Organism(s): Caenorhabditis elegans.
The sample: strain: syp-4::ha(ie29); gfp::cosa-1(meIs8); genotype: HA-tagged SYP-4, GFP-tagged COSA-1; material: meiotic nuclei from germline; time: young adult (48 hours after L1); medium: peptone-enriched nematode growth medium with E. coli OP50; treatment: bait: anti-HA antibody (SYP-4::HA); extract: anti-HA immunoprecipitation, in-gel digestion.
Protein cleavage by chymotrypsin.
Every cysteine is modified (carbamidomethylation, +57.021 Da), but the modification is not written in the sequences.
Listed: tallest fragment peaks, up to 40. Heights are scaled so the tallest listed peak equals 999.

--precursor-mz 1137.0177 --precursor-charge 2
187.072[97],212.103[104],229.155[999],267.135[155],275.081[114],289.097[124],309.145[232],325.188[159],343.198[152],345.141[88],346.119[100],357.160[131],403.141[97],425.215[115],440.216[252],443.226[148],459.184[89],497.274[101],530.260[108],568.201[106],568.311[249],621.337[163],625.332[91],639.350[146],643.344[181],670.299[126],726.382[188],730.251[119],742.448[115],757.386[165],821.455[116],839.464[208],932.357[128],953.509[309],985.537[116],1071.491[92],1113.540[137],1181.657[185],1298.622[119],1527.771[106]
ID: ASGENCGAGGACPVGADKASINPL (very likely)
Molecular formula: C91H149N29O35S2
Calculated mass: 2272.0212 Da
Share of listed intensity explained: 51%
Bond coverage: 8 of 23
Measured neutral mass: 2272.021 Da
Cleavage: one end was not made by the enzyme
Peak assignments:
229.16,y2
440.22,int. PVGAD
568.31,int. PVGADK
839.46,y8-H2O
1181.66,y12
325.19,y3-H2O
343.20,y3
357.16,int. CPV
932.36,b11
289.10,int. CGA
730.25,b8-NH3
985.54,y10
742.45,y7
346.12,int. CGAG
403.14,int. NCGA
459.18,b5
345.14,b4